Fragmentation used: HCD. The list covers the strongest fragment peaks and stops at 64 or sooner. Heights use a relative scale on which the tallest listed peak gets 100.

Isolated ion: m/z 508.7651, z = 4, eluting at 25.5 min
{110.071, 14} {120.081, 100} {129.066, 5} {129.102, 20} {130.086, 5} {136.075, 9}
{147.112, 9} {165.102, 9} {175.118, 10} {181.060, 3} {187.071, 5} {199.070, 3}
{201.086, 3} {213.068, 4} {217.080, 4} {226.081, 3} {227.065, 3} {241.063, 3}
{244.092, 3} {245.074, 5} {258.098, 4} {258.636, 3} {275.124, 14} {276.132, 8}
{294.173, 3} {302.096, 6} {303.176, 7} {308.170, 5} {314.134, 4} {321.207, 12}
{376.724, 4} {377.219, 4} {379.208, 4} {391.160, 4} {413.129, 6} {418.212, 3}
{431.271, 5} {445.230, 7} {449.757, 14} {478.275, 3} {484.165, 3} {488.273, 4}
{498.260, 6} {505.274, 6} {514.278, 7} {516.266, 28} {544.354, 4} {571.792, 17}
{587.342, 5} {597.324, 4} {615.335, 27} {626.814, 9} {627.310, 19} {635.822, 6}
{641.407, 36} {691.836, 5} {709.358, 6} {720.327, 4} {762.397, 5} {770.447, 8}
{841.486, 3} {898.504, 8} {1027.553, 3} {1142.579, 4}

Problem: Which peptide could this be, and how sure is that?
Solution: HHGLAVFQDEGAEPLKQR, 0.99

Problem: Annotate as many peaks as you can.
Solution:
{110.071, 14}[Imm-H] {120.081, 100}[Imm-F] {129.066, 5}[internal-GA] {129.102, 20}[?] {130.086, 5}[?] {136.075, 9}[?]
{147.112, 9}[?] {165.102, 9}[?] {175.118, 10}[y(1)] {181.060, 3}[?] {187.071, 5}[internal-EG] {199.070, 3}[?]
{201.086, 3}[internal-AE] {213.068, 4}[?] {217.080, 4}[internal-DE-CO] {226.081, 3}[?] {227.065, 3}[internal-DE-H2O] {241.063, 3}[?]
{244.092, 3}[internal-QD] {245.074, 5}[internal-DE] {258.098, 4}[?] {258.636, 3}[b(5)^2] {275.124, 14}[b(2)] {276.132, 8}[internal-FQ]
{294.173, 3}[?] {302.096, 6}[internal-DEG] {303.176, 7}[y(2)] {308.170, 5}[b(6)^2] {314.134, 4}[b(3)-H2O] {321.207, 12}[y(5)^2]
{376.724, 4}[y(6)-H2O^2] {377.219, 4}[y(6)-NH3^2] {379.208, 4}[internal-HGLA] {391.160, 4}[internal-FQD] {413.129, 6}[?] {418.212, 3}[?]
{431.271, 5}[y(3)] {445.230, 7}[b(4)] {449.757, 14}[y(8)^2] {478.275, 3}[?] {484.165, 3}[?] {488.273, 4}[a(5)]
{498.260, 6}[b(5)-H2O] {505.274, 6}[y(9)-H2O^2] {514.278, 7}[y(9)^2] {516.266, 28}[b(5)] {544.354, 4}[y(4)] {571.792, 17}[y(10)^2]
{587.342, 5}[a(6)] {597.324, 4}[b(6)-H2O] {615.335, 27}[b(6)] {626.814, 9}[y(11)-H2O^2] {627.310, 19}[y(11)-NH3^2] {635.822, 6}[y(11)^2]
{641.407, 36}[y(5)] {691.836, 5}[?] {709.358, 6}[y(12)^2] {720.327, 4}[?] {762.397, 5}[b(7)] {770.447, 8}[y(6)]
{841.486, 3}[y(7)] {898.504, 8}[y(8)] {1027.553, 3}[y(9)] {1142.579, 4}[y(10)]